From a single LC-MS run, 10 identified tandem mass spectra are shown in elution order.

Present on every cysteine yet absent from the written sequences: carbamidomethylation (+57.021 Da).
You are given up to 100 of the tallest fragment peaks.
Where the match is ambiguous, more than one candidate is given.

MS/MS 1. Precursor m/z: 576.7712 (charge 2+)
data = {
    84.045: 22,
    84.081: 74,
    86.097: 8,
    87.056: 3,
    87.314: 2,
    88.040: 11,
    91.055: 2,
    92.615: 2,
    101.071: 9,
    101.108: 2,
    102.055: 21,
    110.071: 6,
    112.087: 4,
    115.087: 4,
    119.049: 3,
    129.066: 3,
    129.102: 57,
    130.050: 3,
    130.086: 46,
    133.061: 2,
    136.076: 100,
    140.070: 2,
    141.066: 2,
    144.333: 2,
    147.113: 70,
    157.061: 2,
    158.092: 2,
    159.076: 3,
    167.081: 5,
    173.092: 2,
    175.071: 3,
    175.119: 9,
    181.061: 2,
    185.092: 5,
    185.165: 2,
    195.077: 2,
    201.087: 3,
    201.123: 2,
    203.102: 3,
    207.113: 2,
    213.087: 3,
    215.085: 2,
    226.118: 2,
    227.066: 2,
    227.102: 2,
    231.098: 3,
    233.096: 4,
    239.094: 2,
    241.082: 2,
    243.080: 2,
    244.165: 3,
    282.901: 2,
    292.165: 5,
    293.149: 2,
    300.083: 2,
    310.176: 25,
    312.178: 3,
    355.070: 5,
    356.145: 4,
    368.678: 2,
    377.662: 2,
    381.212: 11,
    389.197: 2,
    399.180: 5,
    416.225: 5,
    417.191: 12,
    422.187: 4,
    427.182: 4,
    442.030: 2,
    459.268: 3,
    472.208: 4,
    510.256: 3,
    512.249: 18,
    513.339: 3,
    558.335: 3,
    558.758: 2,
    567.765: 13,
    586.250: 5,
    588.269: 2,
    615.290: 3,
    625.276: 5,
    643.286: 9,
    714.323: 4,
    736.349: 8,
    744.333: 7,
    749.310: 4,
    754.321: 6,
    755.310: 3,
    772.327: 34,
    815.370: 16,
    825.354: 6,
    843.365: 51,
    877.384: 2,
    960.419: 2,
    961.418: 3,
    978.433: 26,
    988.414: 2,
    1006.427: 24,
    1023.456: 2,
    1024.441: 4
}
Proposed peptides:
* EMRPEEAYK	99%
Ion assignments: {"imm. E-H2O": 84.045, "imm. K-NH3": 84.081, "imm. K": 101.108, "a1": 102.055, "imm. R-NH3": 112.087, "y1-H2O": 129.102, "y1-NH3": 130.086, "imm. Y": 136.076, "y1": 147.113, "EA-CO internal": 173.092, "EA internal": 201.087, "PE internal": 227.102, "a2": 233.096, "b2-H2O": 243.080, "y2-H2O": 292.165, "y2-NH3": 293.149, "y2": 310.176, "PEE internal": 356.145, "y6++": 368.678, "b6-H2O++": 377.662, "y3": 381.212, "a3": 389.197, "b3-H2O": 399.180, "b3": 417.191, "b7++": 422.187, "PEEA internal": 427.182, "y4": 510.256, "y8++": 512.249, "parent-H2O++": 567.765, "a5": 615.290, "b5-H2O": 625.276, "b5": 643.286, "y6": 736.349, "a6": 744.333, "b6-H2O": 754.321, "b6": 772.327, "a7": 815.370, "b7-H2O": 825.354, "b7": 843.365, "a8": 978.433, "b8-H2O": 988.414, "b8": 1006.427}

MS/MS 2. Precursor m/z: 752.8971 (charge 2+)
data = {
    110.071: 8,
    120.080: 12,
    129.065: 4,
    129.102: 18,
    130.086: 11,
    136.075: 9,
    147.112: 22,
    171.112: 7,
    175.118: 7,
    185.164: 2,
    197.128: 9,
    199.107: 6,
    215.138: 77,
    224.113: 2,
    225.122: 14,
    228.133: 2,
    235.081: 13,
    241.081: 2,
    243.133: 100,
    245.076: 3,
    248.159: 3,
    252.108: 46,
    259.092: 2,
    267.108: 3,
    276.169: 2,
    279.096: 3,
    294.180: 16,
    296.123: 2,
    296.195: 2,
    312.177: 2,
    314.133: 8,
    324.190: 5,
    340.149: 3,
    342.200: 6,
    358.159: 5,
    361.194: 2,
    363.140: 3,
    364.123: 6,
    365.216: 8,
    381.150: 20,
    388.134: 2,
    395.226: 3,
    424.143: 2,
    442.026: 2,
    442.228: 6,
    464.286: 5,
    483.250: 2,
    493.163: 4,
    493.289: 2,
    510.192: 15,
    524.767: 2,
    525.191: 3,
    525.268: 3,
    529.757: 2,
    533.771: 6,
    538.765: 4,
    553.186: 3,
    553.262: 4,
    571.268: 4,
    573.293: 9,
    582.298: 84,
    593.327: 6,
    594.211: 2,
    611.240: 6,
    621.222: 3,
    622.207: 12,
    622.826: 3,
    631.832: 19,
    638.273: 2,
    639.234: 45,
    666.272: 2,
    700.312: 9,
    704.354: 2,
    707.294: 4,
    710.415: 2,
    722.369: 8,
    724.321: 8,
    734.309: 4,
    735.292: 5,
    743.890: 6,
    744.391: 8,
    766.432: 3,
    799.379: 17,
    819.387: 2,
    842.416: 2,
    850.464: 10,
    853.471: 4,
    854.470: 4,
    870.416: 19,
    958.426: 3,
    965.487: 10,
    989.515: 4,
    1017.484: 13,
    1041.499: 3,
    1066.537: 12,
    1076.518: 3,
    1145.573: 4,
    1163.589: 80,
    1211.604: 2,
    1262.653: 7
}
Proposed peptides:
* EIVPTDKEEVAFK	99%
Ion assignments: {"imm. F": 120.080, "y1-H2O": 129.102, "y1-NH3": 130.086, "y1": 147.112, "VA internal": 171.112, "VP internal": 197.128, "PT internal": 199.107, "a2": 215.138, "b2-H2O": 225.122, "EE-H2O internal": 241.081, "b2": 243.133, "EE internal": 259.092, "y2-H2O": 276.169, "y2": 294.180, "PTD-H2O internal": 296.123, "PTD internal": 314.133, "b3-H2O": 324.190, "EEV-H2O internal": 340.149, "b3": 342.200, "EEV internal": 358.159, "y3": 365.216, "PTDK internal": 442.228, "y4": 464.286, "y8++": 483.250, "y9-H2O++": 524.767, "y9++": 533.771, "PTDKE internal": 571.268, "y10-H2O++": 573.293, "y10++": 582.298, "y5": 593.327, "y11-H2O++": 622.826, "y11++": 631.832, "PTDKEE internal": 700.312, "y6-H2O": 704.354, "y6": 722.369, "parent-H2O++": 743.890, "parent-H2O++ isotope": 744.391, "y7": 850.464, "y8": 965.487, "b9": 1041.499, "y9": 1066.537, "y10-H2O": 1145.573, "y10": 1163.589, "b11": 1211.604, "y11": 1262.653}

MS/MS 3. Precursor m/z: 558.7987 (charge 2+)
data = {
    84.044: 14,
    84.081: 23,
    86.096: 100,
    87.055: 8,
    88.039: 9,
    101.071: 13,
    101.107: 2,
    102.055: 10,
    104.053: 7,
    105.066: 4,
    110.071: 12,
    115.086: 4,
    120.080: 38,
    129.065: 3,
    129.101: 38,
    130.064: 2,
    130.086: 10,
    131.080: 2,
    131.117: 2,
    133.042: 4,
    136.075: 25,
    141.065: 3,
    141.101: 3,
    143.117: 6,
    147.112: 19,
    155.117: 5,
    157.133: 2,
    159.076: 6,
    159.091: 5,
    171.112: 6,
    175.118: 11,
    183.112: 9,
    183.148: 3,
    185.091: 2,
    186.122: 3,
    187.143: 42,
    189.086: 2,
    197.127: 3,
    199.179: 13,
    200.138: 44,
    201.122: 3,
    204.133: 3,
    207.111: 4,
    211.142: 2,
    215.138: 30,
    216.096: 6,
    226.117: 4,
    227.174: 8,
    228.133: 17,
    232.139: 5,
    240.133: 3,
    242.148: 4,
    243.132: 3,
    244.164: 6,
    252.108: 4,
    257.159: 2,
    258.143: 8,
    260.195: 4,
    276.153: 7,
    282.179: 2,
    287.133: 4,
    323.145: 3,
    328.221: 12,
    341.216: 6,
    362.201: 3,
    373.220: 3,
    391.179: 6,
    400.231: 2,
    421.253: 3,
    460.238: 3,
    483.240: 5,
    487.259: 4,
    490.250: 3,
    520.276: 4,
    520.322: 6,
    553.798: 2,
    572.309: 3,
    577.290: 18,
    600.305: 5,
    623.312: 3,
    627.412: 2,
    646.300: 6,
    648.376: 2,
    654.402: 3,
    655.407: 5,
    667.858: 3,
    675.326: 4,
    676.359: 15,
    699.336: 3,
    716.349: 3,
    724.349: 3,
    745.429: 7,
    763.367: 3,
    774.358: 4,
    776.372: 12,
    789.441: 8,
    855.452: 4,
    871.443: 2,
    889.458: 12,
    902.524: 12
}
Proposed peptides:
* NLLTNAVDEK	99%
Ion assignments: {"imm. E-H2O": 84.044, "imm. K-NH3": 84.081, "imm. L/I": 86.096, "a1": 87.055, "imm. D": 88.039, "imm. K": 101.107, "imm. E": 102.055, "y1-H2O": 129.101, "y1-NH3": 130.086, "y1": 147.112, "a2": 200.138, "b2": 228.133, "y2-H2O": 258.143, "y2": 276.153, "TNA internal": 287.133, "LLT internal": 328.221, "b3": 341.216, "y3": 391.179, "y4": 490.250, "y6": 675.326, "y7": 776.372, "y8-H2O": 871.443, "y8": 889.458}

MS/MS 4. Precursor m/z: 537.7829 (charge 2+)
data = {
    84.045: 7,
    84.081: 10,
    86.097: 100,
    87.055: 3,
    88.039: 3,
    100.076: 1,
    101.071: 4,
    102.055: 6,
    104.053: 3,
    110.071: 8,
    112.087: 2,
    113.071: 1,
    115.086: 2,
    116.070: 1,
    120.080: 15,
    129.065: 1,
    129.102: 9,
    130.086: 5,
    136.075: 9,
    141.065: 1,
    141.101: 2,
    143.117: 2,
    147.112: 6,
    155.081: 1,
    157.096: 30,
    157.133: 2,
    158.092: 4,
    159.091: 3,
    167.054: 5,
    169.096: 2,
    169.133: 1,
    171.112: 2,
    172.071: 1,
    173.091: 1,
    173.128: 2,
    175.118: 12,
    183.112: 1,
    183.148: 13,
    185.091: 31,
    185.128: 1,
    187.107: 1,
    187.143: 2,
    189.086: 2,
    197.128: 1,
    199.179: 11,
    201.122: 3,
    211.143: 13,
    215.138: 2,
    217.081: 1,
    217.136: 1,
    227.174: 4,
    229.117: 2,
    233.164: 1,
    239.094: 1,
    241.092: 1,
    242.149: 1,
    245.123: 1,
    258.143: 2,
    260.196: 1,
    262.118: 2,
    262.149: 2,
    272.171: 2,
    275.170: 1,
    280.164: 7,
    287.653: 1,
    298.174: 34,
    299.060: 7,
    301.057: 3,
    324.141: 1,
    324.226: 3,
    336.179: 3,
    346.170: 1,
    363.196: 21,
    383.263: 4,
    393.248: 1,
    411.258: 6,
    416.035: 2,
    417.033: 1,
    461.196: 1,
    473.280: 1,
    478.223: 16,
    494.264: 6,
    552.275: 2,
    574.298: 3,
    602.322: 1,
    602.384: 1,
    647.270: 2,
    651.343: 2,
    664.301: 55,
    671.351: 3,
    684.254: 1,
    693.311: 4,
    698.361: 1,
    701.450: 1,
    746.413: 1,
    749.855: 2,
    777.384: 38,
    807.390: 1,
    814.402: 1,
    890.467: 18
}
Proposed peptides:
* SPLLWDTSR	99%
Ion assignments: {"imm. L/I": 86.097, "imm. D": 88.039, "imm. R-NH3": 112.087, "a2": 157.096, "y1-NH3": 158.092, "imm. W": 159.091, "y1": 175.118, "PL-CO internal": 183.148, "b2": 185.091, "TS internal": 189.086, "LL-CO internal": 199.179, "PL internal": 211.143, "DT internal": 217.081, "LL internal": 227.174, "y2-NH3": 245.123, "y2": 262.149, "b3-H2O": 280.164, "b3": 298.174, "y5-NH3++": 324.141, "PLL internal": 324.226, "y3-NH3": 346.170, "y3": 363.196, "a4": 383.263, "b4-H2O": 393.248, "b4": 411.258, "y4-NH3": 461.196, "y4": 478.223, "y8++": 494.264, "y5-NH3": 647.270, "y5": 664.301, "y6": 777.384, "y7": 890.467}

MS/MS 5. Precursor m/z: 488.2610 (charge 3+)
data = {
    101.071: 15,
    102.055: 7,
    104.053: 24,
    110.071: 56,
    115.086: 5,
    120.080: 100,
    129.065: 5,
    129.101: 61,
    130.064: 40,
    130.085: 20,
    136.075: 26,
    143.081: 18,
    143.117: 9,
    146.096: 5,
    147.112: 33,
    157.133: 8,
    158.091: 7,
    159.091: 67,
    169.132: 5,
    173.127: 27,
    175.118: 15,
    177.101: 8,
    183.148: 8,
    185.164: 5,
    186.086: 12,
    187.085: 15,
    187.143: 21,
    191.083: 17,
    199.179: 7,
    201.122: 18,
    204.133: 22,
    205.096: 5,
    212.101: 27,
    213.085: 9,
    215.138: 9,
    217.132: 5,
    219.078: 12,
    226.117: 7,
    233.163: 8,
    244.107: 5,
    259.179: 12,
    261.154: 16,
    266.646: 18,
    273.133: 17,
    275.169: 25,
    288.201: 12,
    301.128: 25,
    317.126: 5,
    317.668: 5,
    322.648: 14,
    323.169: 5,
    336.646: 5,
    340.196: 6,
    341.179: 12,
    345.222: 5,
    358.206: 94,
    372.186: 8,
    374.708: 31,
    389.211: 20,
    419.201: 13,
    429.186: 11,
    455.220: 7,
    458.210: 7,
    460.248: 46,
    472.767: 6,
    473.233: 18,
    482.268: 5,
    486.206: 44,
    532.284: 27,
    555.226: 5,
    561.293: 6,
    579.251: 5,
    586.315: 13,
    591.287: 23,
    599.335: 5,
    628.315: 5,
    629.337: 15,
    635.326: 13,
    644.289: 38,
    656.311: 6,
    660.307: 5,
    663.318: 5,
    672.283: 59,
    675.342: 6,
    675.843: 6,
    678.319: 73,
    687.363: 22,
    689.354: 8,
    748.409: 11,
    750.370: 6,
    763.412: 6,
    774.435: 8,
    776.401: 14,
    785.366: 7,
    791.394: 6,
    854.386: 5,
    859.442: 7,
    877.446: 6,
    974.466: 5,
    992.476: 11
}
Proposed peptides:
* IFRDPFTLDPNK	99%
Ion assignments: {"imm. F": 120.080, "y1-H2O": 129.101, "y1-NH3": 130.085, "y1": 147.112, "a2": 233.163, "y2": 261.154, "b4++": 266.646, "y3-H2O": 340.196, "y3-NH3": 341.179, "y3": 358.206, "FRD internal": 419.201, "y4-H2O": 455.220, "y4": 473.233, "b4": 532.284, "y5": 586.315, "b5": 629.337, "y11++": 675.342, "y11++ isotope": 675.843, "y6": 687.363, "a6": 748.409, "b6": 776.401, "b7-H2O": 859.442, "b7": 877.446}
Probable second peptide in the scan: HYGAGWLSMANAGK [z=3] - y2 204.133, y3 275.169, b2 301.128, y4 389.211, b4 429.186, y5 460.248, b5 486.206, y6 591.287, b6 672.283, y7 678.319, b7 785.366

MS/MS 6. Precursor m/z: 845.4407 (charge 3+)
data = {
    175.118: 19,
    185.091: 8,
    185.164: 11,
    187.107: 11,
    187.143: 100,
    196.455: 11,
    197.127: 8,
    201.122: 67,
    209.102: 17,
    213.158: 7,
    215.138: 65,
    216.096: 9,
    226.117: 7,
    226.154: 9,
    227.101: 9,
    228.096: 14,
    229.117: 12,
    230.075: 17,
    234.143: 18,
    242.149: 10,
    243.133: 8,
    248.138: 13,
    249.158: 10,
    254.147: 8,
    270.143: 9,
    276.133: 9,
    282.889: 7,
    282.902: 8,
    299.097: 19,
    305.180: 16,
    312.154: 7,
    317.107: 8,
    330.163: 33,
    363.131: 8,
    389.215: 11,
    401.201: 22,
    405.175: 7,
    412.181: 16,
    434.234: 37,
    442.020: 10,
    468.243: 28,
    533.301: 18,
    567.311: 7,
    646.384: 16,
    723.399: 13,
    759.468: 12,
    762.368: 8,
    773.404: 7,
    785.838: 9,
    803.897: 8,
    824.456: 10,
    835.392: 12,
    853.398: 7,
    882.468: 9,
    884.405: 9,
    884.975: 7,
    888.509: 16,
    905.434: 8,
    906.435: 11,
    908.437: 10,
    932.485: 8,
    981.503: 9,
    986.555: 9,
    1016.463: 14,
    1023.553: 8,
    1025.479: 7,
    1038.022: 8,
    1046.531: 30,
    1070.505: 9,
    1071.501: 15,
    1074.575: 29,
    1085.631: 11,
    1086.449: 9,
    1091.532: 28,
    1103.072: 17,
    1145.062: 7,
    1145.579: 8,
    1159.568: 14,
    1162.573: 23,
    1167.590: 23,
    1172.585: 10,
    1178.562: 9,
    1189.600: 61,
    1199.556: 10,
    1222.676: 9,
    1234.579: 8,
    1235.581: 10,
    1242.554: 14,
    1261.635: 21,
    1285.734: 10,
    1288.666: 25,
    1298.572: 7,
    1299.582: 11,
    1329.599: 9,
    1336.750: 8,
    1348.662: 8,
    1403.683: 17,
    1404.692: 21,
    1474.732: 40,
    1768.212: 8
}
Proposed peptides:
* TVEINNTDAEGRLVLADGVVYASK	90%
Ion assignments: {"b2": 201.122, "y2": 234.143, "y3": 305.180, "b3-H2O": 312.154, "b3": 330.163, "y4": 468.243, "y5": 567.311, "y7": 723.399, "y16++": 824.456, "y18++": 932.485, "y20-NH3++": 1038.022, "y20++": 1046.531, "y21++": 1103.072, "y22++": 1167.590}

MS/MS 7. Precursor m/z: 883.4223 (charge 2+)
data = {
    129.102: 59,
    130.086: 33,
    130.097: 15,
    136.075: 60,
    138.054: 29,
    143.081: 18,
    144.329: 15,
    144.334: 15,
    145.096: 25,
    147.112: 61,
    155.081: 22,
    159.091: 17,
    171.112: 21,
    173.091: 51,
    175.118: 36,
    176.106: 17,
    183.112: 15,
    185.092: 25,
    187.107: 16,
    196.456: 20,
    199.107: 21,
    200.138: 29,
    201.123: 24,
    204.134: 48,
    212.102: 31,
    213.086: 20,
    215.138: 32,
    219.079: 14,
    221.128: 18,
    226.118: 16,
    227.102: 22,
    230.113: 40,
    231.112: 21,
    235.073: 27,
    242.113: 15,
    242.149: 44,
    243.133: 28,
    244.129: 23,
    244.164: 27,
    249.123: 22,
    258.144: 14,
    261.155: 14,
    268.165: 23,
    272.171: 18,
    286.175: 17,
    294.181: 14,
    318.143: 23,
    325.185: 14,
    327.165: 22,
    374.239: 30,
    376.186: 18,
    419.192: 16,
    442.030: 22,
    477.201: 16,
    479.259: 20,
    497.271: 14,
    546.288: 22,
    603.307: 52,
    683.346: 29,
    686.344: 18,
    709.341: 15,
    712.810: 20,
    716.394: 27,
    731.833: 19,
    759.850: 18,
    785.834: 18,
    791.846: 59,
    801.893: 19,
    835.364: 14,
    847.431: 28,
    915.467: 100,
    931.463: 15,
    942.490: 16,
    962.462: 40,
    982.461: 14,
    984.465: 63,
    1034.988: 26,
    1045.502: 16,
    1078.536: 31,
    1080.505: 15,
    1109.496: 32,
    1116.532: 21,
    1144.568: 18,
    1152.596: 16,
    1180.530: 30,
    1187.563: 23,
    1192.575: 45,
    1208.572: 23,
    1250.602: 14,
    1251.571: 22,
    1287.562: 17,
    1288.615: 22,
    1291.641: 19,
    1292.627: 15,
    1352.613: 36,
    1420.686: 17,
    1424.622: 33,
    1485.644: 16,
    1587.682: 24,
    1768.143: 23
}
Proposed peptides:
* TAIQTAAM(+15.99)DMLGGDGIGK	99%
Ion assignments: {"y1-H2O": 129.102, "y1-NH3": 130.086, "a2": 145.096, "y1": 147.112, "b2-H2O": 155.081, "b2": 173.091, "y2-NH3": 187.107, "y2": 204.134, "TAA-H2O internal": 226.118, "TAA internal": 244.129, "b3-H2O": 268.165, "b3": 286.175, "y4": 374.239, "b5-H2O": 497.271, "y6": 546.288, "y7": 603.307, "y8": 716.394, "y15-H2O++": 731.833, "y9": 847.431, "y10": 962.462, "y11-CH4SO": 1045.502, "y11": 1109.496, "y12-CH4SO": 1116.532, "y12": 1180.530, "y13-CH4SO": 1187.563, "y13": 1251.571, "y14-CH4SO": 1288.615, "y14": 1352.613}

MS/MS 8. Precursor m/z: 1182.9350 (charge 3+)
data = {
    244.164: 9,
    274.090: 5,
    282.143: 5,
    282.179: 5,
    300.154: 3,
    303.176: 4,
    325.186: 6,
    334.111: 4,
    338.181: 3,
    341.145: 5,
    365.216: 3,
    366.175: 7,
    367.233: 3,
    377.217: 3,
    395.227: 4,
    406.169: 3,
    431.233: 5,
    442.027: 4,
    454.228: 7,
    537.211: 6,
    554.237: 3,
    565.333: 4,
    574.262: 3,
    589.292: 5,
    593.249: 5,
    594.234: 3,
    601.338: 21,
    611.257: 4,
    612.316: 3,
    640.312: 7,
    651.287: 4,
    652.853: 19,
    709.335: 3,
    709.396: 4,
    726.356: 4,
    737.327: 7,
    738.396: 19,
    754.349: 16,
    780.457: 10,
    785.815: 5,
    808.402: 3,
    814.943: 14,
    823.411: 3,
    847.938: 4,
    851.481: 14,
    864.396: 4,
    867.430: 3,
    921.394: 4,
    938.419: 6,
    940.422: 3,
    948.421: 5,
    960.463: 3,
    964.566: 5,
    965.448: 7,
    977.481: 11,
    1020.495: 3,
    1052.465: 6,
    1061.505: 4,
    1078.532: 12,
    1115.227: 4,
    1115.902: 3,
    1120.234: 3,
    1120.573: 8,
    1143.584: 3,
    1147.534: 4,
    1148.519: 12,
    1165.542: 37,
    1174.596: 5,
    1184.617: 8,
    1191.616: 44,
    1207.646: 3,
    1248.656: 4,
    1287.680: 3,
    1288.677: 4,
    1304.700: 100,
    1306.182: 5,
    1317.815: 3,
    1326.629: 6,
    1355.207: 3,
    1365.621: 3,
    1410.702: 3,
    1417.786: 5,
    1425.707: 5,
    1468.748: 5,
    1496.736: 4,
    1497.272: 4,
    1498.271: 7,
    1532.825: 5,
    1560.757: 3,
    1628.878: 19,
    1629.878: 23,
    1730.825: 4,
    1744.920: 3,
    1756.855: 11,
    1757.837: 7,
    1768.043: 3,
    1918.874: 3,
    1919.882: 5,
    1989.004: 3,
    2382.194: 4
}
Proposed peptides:
* MGPGPNGPMVNIPPSLMNNPNIPNEIIHGLQAGR	90%
Ion assignments: {"PPS internal": 282.143, "y3": 303.176, "NIP internal": 325.186, "PNE internal": 341.145, "PGPN internal": 366.175, "IPPS internal": 395.227, "y4": 431.233, "IPNE internal": 454.228, "b6-NH3": 537.211, "b6": 554.237, "b7-H2O": 593.249, "b7-NH3": 594.234, "y6": 601.338, "b7": 611.257, "PPSLMN internal": 640.312, "y12++": 652.853, "y13++": 709.396, "y7": 738.396, "y15++": 814.943, "y8": 851.481, "b10-NH3": 921.394, "b10": 938.419, "y9": 964.566, "b11": 1052.465, "y32+++": 1120.234, "y32+++ isotope": 1120.573, "b12-H2O": 1147.534, "b12-NH3": 1148.519, "b12": 1165.542, "y22++": 1191.616, "y11": 1207.646, "y12-NH3": 1287.680, "y12-NH3 isotope": 1288.677, "y12": 1304.700, "y13": 1417.786, "y27++": 1468.748, "y28++": 1497.272, "y15": 1628.878, "y15 isotope": 1629.878, "b19": 1918.874, "b19 isotope": 1919.882}

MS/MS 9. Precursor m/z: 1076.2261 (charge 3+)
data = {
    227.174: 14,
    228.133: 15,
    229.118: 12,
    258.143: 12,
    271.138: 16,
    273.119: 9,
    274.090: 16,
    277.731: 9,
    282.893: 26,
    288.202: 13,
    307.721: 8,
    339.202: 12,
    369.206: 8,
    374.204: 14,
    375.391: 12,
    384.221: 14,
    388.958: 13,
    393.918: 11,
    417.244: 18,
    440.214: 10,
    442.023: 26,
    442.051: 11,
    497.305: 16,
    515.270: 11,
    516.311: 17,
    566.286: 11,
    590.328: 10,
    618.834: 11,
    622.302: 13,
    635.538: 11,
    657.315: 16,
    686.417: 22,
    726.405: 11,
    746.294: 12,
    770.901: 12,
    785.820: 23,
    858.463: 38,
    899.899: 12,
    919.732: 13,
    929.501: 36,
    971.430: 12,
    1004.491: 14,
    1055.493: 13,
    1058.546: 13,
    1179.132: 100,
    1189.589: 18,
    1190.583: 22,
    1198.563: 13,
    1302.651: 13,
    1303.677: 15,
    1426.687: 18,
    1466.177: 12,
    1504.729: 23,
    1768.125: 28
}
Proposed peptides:
* QAAIISAEGDSQAALLIANSLMEAGDGLVELR	90%
Ion assignments: {"b3": 271.138, "ANS internal": 273.119, "y2": 288.202, "b4": 384.221, "y3": 417.244, "b5": 497.305, "y4": 516.311, "y6": 686.417, "y8": 858.463, "y9": 929.501, "y10": 1058.546, "y11": 1189.589, "y11 isotope": 1190.583}

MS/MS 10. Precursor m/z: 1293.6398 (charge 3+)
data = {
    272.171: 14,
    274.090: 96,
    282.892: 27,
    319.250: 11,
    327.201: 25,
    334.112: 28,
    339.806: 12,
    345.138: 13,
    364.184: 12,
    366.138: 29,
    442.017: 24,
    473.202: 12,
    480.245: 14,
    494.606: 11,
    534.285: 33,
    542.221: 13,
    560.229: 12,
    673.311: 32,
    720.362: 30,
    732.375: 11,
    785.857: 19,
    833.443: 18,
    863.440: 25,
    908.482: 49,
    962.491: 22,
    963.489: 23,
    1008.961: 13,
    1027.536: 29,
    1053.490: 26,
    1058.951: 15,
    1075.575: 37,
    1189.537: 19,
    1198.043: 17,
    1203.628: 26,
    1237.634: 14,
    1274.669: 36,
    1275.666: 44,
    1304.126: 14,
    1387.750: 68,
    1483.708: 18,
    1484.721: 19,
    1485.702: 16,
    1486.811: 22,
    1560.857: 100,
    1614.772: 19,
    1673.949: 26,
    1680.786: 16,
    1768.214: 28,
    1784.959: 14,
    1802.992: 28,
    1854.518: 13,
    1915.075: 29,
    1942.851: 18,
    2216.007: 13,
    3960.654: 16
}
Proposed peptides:
* LVNLGCAMGHPSFVMSNSFTNQVLAQIELWTNTAK	90%
Ion assignments: {"b3": 327.201, "y5": 534.285, "y6": 720.362, "y7": 833.443, "y8": 962.491, "y8 isotope": 963.489, "b10": 1053.490, "y9": 1075.575, "y10": 1203.628, "y11": 1274.669, "y11 isotope": 1275.666, "y12": 1387.750, "b14": 1483.708, "b14 isotope": 1484.721, "y13": 1486.811}

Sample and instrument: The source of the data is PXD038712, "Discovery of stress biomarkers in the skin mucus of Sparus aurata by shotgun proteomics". The analysed material came from Sparus aurata. Recorded for this sample: material: skin mucus; treatment: hypoxia. The digestion used trypsin. The measurements were made on Q Exactive.